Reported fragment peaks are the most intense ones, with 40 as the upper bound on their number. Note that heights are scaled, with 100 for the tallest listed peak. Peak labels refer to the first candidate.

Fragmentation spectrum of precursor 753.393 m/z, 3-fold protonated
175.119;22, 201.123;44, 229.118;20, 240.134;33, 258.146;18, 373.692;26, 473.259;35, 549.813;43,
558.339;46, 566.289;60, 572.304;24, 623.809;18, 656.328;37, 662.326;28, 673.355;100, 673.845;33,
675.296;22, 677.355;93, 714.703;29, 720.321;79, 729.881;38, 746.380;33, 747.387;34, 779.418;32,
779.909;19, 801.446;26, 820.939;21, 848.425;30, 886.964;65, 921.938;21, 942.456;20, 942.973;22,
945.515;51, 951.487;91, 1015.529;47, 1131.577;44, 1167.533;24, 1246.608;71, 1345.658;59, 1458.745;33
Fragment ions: y1 +R 175.119 | y5 558.339 | y6 +D 673.355 | y7 +K 801.446 | y9 +GS 945.515 | y9^2 473.259 | y11 +GE 1131.577 | y11^2 566.289 | y12 +D 1246.608 | y12^2 623.809 | y13 +V 1345.658 | y14 +I 1458.745 | y14^2 729.881 | y15^2 +V 779.418 | y17^2 +NT 886.964 | y18^2 +E 951.487 | y19^2 +K 1015.529 | y19^3 677.355 | b2 +VE 229.118 | b18^2 942.973 | y6-17 656.328 | y16-18^2 820.939 | a2 201.123 | prec-18^3 747.387 | internal EK-18 240.134 | internal EK 258.146
ID: VEKENTVIVDGEGSKDAIQAR (very strong)
Mods: none
Molecular formula: C94H160N28O36
Calculated monoisotopic mass: 2257.1550 Da
Explained intensity: 73%
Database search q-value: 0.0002
Taxon: Anaerostipes caccae
Measured neutral mass: 2257.157 Da
Order not fixed by the main ion series: V1-E2, N5-T6, G11-E12, G13-S14, A17-I18, Q19-A20

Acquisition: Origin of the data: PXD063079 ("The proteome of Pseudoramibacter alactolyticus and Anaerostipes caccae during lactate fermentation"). Species listed for the study: Anaerostipes caccae and Pseudoramibacter alactolyticus. Experimental condition: material: cells; time: mid-exponential phase. Enzymatic digestion was performed using trypsin. How were the spectra acquired? On Q Exactive, using HCD.